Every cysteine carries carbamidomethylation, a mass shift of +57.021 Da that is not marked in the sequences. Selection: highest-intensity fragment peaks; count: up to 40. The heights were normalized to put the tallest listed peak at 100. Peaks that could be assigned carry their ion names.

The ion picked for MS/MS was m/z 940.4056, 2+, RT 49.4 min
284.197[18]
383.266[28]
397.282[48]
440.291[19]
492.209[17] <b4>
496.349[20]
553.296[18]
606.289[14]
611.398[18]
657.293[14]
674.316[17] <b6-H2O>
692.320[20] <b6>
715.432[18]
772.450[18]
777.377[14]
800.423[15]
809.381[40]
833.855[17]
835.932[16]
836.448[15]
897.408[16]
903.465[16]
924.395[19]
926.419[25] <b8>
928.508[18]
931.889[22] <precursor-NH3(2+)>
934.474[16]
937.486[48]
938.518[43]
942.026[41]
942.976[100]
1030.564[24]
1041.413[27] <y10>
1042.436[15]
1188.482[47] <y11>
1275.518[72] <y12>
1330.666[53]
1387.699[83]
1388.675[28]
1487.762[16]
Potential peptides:
* DVYNLSFSNTAM(+15.99)DDGSK: 90%
Modified residues: oxidation on M12; Molecular formula: C78H118N20O32S; Error: +1.3 ppm; Bond coverage: 5 of 16; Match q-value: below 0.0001; Neutral mass: 1878.797 Da; Order not fixed by the main ion series: D1-N4, N9-K17

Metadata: This sample is of Arabidopsis thaliana origin. Conditions of this sample: extract: IgG bead affinity purification, in-gel tryptic digest. Enzyme used for proteolysis: trypsin. Instrument: maXis.